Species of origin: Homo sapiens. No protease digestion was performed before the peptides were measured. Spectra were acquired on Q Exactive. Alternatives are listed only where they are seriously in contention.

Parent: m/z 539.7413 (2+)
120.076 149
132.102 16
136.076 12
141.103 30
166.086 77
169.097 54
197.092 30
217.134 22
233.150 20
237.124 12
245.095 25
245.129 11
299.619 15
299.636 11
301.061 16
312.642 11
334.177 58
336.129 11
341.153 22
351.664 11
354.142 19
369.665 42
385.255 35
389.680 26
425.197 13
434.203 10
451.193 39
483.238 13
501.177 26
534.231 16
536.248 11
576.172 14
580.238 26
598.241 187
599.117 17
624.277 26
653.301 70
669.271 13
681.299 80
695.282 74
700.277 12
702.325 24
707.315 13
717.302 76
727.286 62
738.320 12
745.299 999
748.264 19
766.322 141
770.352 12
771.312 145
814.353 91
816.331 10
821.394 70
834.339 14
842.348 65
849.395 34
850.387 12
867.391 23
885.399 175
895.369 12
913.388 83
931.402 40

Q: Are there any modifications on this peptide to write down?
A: Yes, the peptide is modified: oxidation on M6.

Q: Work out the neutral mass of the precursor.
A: 1077.468 Da; that is (m/z − 1.00728) times 2.

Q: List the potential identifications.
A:
#1 FPTHDM[Oxidation]PAF (prob. 99%)

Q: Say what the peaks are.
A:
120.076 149 unassigned
132.102 16 unassigned
136.076 12 unassigned
141.103 30 internal PA-CO
166.086 77 y1
169.097 54 internal PA
197.092 30 unassigned
217.134 22 a2
233.150 20 unassigned
237.124 12 y2
245.095 25 internal M[Oxidation]P
245.129 11 b2
299.619 15 unassigned
299.636 11 b5²⁺
301.061 16 unassigned
312.642 11 unassigned
334.177 58 y3
336.129 11 internal THD-H2O
341.153 22 unassigned
351.664 11 unassigned
354.142 19 internal THD
369.665 42 unassigned
385.255 35 unassigned
389.680 26 unassigned
425.197 13 unassigned
434.203 10 unassigned
451.193 39 internal PTHD
483.238 13 b4
501.177 26 internal THDM[Oxidation]
534.231 16 unassigned
536.248 11 unassigned
576.172 14 unassigned
580.238 26 unassigned
598.241 187 unassigned
599.117 17 unassigned
624.277 26 unassigned
653.301 70 unassigned
669.271 13 unassigned
681.299 80 b6-CH4SO
695.282 74 internal PTHDM[Oxidation]P
700.277 12 unassigned
702.325 24 unassigned
707.315 13 unassigned
717.302 76 a6
727.286 62 b6-H2O
738.320 12 unassigned
745.299 999 b6
748.264 19 unassigned
766.322 141 unassigned
770.352 12 y7-CH4SO
771.312 145 unassigned
814.353 91 a7
816.331 10 y7-H2O
821.394 70 unassigned
834.339 14 y7
842.348 65 b7
849.395 34 b8-CH4SO
850.387 12 unassigned
867.391 23 unassigned
885.399 175 a8
895.369 12 b8-H2O
913.388 83 b8
931.402 40 y8